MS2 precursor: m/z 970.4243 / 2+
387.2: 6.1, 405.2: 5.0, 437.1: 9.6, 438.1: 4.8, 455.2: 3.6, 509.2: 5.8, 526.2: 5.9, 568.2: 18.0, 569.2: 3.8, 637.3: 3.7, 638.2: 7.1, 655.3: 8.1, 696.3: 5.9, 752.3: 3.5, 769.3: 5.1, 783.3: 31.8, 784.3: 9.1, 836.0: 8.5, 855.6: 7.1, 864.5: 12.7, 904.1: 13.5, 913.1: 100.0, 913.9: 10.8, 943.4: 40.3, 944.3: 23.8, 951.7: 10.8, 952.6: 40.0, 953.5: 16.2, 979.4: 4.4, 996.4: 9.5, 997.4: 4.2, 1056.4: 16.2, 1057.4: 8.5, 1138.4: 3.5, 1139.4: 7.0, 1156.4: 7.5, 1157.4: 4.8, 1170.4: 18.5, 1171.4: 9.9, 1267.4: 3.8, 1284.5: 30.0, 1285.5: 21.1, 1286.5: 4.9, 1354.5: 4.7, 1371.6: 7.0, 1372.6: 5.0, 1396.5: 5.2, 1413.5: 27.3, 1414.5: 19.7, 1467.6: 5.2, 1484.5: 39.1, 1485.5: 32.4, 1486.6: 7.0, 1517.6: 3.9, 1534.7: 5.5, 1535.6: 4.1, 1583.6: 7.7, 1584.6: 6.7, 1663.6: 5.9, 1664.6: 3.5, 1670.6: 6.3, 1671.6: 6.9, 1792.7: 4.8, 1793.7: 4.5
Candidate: NPGSVAENNLC[+57.0215]SQYEEK via the M+1 peak
Confidence: 90%
Modifications: carbamidomethylation on C11
Formula: C79H123N23O32S
Calculated mass: 1937.8425 Da
Intensity explained: 87%
Protein: Interferon-induced GTP-binding protein Mx1 (MX1, P20591)
Organism: Homo sapiens
Residues whose order the peaks leave open: none
Marked peaks:
387.2: 6.1 (y3-H2O+), 405.2: 5.0 (y3+), 437.1: 9.6 (b5-H2O+), 438.1: 4.8 (none), 455.2: 3.6 (b5+), 509.2: 5.8 (b6-NH3+), 526.2: 5.9 (b6+), 568.2: 18.0 (y4+), 569.2: 3.8 (y4+ iso1), 637.3: 3.7 (b7-H2O+), 638.2: 7.1 (b7-NH3+), 655.3: 8.1 (b7+), 696.3: 5.9 (y5+), 752.3: 3.5 (b8-NH3+), 769.3: 5.1 (b8+), 783.3: 31.8 (y6+), 784.3: 9.1 (y6+ iso1), 836.0: 8.5 (y14++), 855.6: 7.1 (none), 864.5: 12.7 (y15++), 904.1: 13.5 (y16-H2O++), 913.1: 100.0 (y16++), 913.9: 10.8 (none), 943.4: 40.3 (y7+), 944.3: 23.8 (y7+ iso1), 951.7: 10.8 (none), 952.6: 40.0 (none), 953.5: 16.2 (none), 979.4: 4.4 (b10-NH3+), 996.4: 9.5 (b10+), 997.4: 4.2 (b10+ iso1), 1056.4: 16.2 (y8+), 1057.4: 8.5 (y8+ iso1), 1138.4: 3.5 (b11-H2O+), 1139.4: 7.0 (b11-NH3+), 1156.4: 7.5 (b11+), 1157.4: 4.8 (b11+ iso1), 1170.4: 18.5 (y9+), 1171.4: 9.9 (y9+ iso1), 1267.4: 3.8 (y10-NH3+), 1284.5: 30.0 (y10+), 1285.5: 21.1 (y10+ iso1), 1286.5: 4.9 (none), 1354.5: 4.7 (b13-NH3+), 1371.6: 7.0 (b13+), 1372.6: 5.0 (b13+ iso1), 1396.5: 5.2 (y11-NH3+), 1413.5: 27.3 (y11+), 1414.5: 19.7 (y11+ iso1), 1467.6: 5.2 (y12-NH3+), 1484.5: 39.1 (y12+), 1485.5: 32.4 (y12+ iso1), 1486.6: 7.0 (none), 1517.6: 3.9 (b14-NH3+), 1534.7: 5.5 (b14+), 1535.6: 4.1 (b14+ iso1), 1583.6: 7.7 (y13+), 1584.6: 6.7 (y13+ iso1), 1663.6: 5.9 (b15+), 1664.6: 3.5 (b15+ iso1), 1670.6: 6.3 (y14+), 1671.6: 6.9 (y14+ iso1), 1792.7: 4.8 (b16+), 1793.7: 4.5 (b16+ iso1)

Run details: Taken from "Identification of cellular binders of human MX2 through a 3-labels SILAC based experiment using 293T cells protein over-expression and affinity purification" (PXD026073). Sampled organism(s): Homo sapiens. Recorded for this sample: strain: 293T; material: cell lysate; extract: streptavidin affinity purification. Digested with trypsin. Note that the instrument was LTQ Orbitrap Velos. MS2 resolution: low (0.5 m/z tolerance).